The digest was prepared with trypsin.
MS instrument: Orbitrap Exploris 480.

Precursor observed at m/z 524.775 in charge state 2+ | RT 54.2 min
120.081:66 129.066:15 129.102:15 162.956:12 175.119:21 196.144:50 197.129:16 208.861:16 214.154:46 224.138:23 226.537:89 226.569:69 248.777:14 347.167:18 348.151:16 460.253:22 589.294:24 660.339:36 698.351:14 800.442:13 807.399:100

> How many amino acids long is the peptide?
Peptide length = 9 residues.

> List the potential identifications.
QIFAELGDR 0.99

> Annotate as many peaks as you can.
120.081 F immonium; 175.119 y1; 214.154 a2; 224.138 b2-H2O; 347.167 y3; 460.253 b4; 589.294 b5; 660.339 y6; 807.399 y7

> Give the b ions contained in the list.
b4 and b5.